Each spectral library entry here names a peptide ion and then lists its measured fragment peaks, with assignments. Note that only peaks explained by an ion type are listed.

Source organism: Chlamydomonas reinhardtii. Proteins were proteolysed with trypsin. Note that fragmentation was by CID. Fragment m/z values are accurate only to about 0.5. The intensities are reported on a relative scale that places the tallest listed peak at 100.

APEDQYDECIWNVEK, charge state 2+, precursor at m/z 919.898
375.2,"9" [y(3)]
413.2,"15" [b(4)]
489.3,"26" [y(4)]
490.3,"9" [y(4) M+1]
541.3,"16" [b(5)]
675.4,"66" [y(5)]
704.4,"17" [b(6)]
788.5,"20" [y(6)]
789.5,"10" [y(6) M+1]
819.4,"31" [b(7)]
820.4,"10" [b(7) M+1]
884.7,"100" [y(14)²⁺]
891.5,"40" [y(7)]
892.5,"22" [y(7) M+1]
910.8,"19" [p-H2O²⁺]
948.4,"9" [b(8)]
1020.6,"42" [y(8)]
1021.5,"26" [y(8) M+1]
1051.5,"12" [b(9)]
1135.6,"75" [y(9)]
1136.6,"53" [y(9) M+1]
1146.5,"9" [b(10)-H2O]
1147.6,"9" [b(10)-NH3]
1164.5,"38" [b(10)]
1165.5,"21" [b(10) M+1]
1298.7,"82" [y(10)]
1299.6,"56" [y(10) M+1]
1350.6,"17" [b(11)]
1351.6,"15" [b(11) M+1]
1409.7,"17" [y(11)-NH3]
1410.6,"10" [y(11)-NH3 M+1]
1426.7,"25" [y(11)]
1427.7,"23" [y(11) M+1]
1464.6,"9" [b(12)]
1465.6,"7" [b(12) M+1]
1541.7,"38" [y(12)]
1542.7,"29" [y(12) M+1]
1546.7,"8" [b(13)-NH3]
1563.7,"15" [b(13)]
1564.6,"12" [b(13) M+1]
1670.7,"19" [y(13)]
1671.7,"13" [y(13) M+1]
1692.7,"8" [b(14)]
1693.8,"8" [b(14) M+1]
Match probability: 99%